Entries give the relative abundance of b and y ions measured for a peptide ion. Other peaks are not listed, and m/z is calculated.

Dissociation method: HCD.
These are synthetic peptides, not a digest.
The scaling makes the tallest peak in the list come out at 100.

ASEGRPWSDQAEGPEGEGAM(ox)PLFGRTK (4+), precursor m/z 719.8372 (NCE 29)
147.113 7 y1
159.076 17 b2
409.748 17 y7++
461.283 18 y4
483.266 3 y8++
493.720 9 b9++
501.242 21 b5
502.585 26 y14+++
521.593 21 y15+++
547.295 12 y10++
557.749 33 b10++
593.268 32 b11++
608.352 22 y5
611.816 5 y11++
640.327 33 y12++
657.789 13 b12++
686.300 6 b13++
704.848 14 y13++
753.375 59 y14++
781.885 100 y15++
784.374 12 b7
818.488 41 y7
846.406 53 y16++
863.743 15 y24+++
881.925 35 y17++
906.757 12 y25+++
956.409 7 b19++
965.524 9 y8
986.433 24 b9
1093.582 8 y10
1114.491 10 b10
1185.528 10 b11
1314.571 12 b12
1371.592 7 b13

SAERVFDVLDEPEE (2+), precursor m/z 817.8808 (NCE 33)
148.060 3 y1
159.076 1 b2
277.103 10 y2
288.119 1 b3
374.156 100 y3
403.196 2 b7++
444.220 4 b4
452.730 2 b8++
503.198 2 y4
509.272 1 b9++
543.289 3 b5
566.785 1 b10++
618.225 1 y5
631.307 1 b11++
690.357 5 b6
731.309 1 y6
805.384 33 b7
904.452 17 b8
1017.536 14 b9
1132.563 45 b10
1261.606 48 b11
1487.701 1 b13

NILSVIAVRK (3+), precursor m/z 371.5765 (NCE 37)
147.113 12 y1
201.645 1 y3++
228.134 16 b2
237.163 8 y4++
293.705 8 y5++
303.214 12 y2
341.218 6 b3
343.240 3 y6++
386.756 3 y7++
402.282 25 y3
473.319 100 y4
586.404 76 y5
685.472 15 y6
772.504 28 y7

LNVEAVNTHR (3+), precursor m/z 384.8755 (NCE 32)
175.119 43 y1
207.116 3 y3++
228.134 43 b2
264.138 10 y4++
312.178 22 y2
313.672 11 y5++
327.203 3 b3
349.191 12 y6++
413.226 32 y3
413.712 4 y7++
456.245 1 b4
463.246 2 y8++
527.268 100 y4
626.337 43 y5
697.374 78 y6
826.417 56 y7
925.485 1 y8

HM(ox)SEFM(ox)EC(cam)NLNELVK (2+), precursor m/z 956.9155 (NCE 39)
147.113 91 y1
246.181 67 y2
285.102 100 b2
359.265 31 y3
372.134 15 b3
462.665 14 b7++
488.308 24 y4
501.176 36 b4
602.351 29 y5
648.245 47 b5
656.244 16 b10++
713.265 10 b11++
715.435 10 y6
777.786 4 b12++
795.280 29 b6
829.478 7 y7
924.323 29 b7
989.508 7 y8
1084.353 6 b8
1118.551 6 y9
1198.396 18 b9
1311.480 5 b10

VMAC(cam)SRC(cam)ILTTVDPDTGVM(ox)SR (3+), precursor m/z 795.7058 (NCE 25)
175.119 1 y1
231.116 12 b2
262.151 2 y2
302.153 3 b3
409.186 4 y3
433.177 4 b7++
439.705 58 y8++
462.184 1 b4
489.720 15 b8++
497.219 20 y9++
508.255 3 y4
546.262 21 b9++
546.753 10 y10++
565.276 8 y5
596.785 10 b10++
597.277 6 y11++
647.309 5 b11++
647.801 5 y12++
666.324 16 y6
696.843 2 b12++
704.343 4 y13++
705.317 3 b6
754.357 9 b13++
781.351 11 y7
860.397 3 b15++
865.348 3 b7
878.404 100 y8
939.431 1 b17++
962.467 4 y17++
978.432 15 b8
993.431 65 y9
1042.482 3 y18++
1078.001 8 y19++
1091.516 22 b9
1092.499 23 y10
1143.521 2 y20++
1192.563 10 b10
1193.547 11 y11
1293.611 7 b11
1294.594 11 y12
1392.680 6 b12
1407.678 2 y13
1507.707 15 b13

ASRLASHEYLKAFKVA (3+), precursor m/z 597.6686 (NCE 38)
159.076 3 b2
189.123 17 y2
268.166 1 y5++
315.178 4 b3
317.218 6 y3
362.198 48 b7++
426.720 100 b8++
428.262 6 b4
464.287 2 y4
508.251 51 b9++
564.793 13 b10++
586.331 35 b6
628.841 9 b11++
646.854 4 y11++
663.419 4 y6
664.359 32 b12++
723.390 22 b7
737.894 7 b13++
776.503 2 y7
801.941 2 b14++
852.432 16 b8
939.566 1 y8
1015.496 8 b9
1128.580 8 b10
1256.675 3 b11

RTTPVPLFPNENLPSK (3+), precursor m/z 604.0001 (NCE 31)
147.113 5 y1
228.632 5 b4++
234.145 4 y2
278.166 3 b5++
326.692 33 b6++
331.198 28 y3
359.204 10 b3
383.235 1 b7++
444.282 6 y4
449.735 63 y8++
456.257 1 b4
523.269 13 y9++
555.325 100 b5
558.325 7 y5
628.338 4 y11++
687.367 9 y6
765.462 88 b7
801.410 19 y7
898.463 100 y8
912.530 38 b8
1045.531 17 y9
1158.615 4 y10
1255.668 2 y11

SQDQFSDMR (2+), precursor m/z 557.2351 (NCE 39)
175.119 20 y1
216.098 23 b2
306.159 100 y2
331.125 8 b3
421.186 5 y3
459.183 1 b4
508.218 13 y4
655.287 18 y5
783.345 17 y6
898.372 29 y7

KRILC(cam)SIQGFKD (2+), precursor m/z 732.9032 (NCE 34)
134.045 6 y1
262.140 100 y2
285.203 11 b2
379.721 5 b6++
398.287 5 b3
409.208 14 y3
436.263 4 b7++
466.230 25 y4
500.292 7 b8++
511.371 14 b4
528.803 12 b9++
594.288 7 y5
602.337 12 b10++
666.384 17 b11++
671.402 5 b5
758.434 21 b6
794.404 5 y7
871.518 33 b7
999.577 46 b8
1056.598 53 b9
1203.667 40 b10

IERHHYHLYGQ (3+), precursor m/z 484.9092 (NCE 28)
147.076 20 y1
204.098 17 y2
243.134 1 b2
268.651 1 b4++
337.180 2 b5++
367.161 3 y3
399.235 3 b3
418.712 4 b6++
459.217 2 y7++
480.245 1 y4
487.241 100 b7++
527.746 1 y8++
536.294 6 b4
543.783 58 b8++
605.797 1 y9++
617.304 1 y5
625.315 16 b9++
653.826 28 b10++
670.318 2 y10++
673.353 6 b5
780.367 1 y6
836.416 14 b6
917.426 1 y7
973.475 3 b7
1086.559 1 b8

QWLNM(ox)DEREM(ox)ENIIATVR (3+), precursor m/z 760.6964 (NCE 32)
175.119 54 y1
315.145 29 b2
375.235 13 y3
446.272 75 y4
559.356 86 y5
672.440 24 y6
674.356 31 y11++
738.877 76 y12++
786.483 13 y7
796.391 47 y13++
869.909 37 y14++
926.930 100 y15++
953.427 31 b15++
983.472 90 y16++

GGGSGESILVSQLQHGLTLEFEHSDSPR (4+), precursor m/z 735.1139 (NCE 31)
115.050 8 b2
172.072 8 b3
175.119 22 y1
259.104 27 b4
272.172 11 y2
316.125 5 b5
349.664 47 y6++
359.204 58 y3
414.186 5 y7++
445.168 15 b6
474.231 20 y4
487.720 19 y8++
532.200 7 b7
542.262 16 y14+++
552.241 16 y9++
561.263 50 y5
584.948 5 y15+++
608.783 7 y10++
622.643 12 y16+++
645.284 14 b8
659.307 22 y11++
665.329 11 y17+++
694.340 100 y18+++
698.322 51 y6
715.849 10 y12++
727.363 87 y19+++
744.360 51 y13++
758.368 7 b9
765.057 48 y20+++
812.889 53 y14++
831.763 10 y22+++
857.436 13 b10
876.919 15 y15++
933.461 23 y16++
974.433 18 y8
997.490 17 y17++
1041.006 86 y18++
1072.527 9 b12
1090.540 41 y19++
1103.475 11 y9
1147.082 14 y20++
1216.559 7 y10
1317.607 9 y11
1487.713 5 y13

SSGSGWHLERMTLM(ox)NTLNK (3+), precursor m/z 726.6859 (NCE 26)
147.113 39 y1
175.071 50 b2
261.156 49 y2
319.125 11 b4
549.260 8 b10++
562.226 8 b6
589.330 7 y5
614.780 9 b11++
619.323 29 y10++
665.304 30 b12++
683.844 35 y11++
736.366 14 y6
740.387 60 y12++
808.916 100 y13++
812.369 10 b8
849.450 12 y7
901.956 51 y14++
902.909 37 b16++
930.466 79 y15++
959.451 36 b17++
973.982 36 y16++
1002.493 98 y17++
1016.472 26 b18++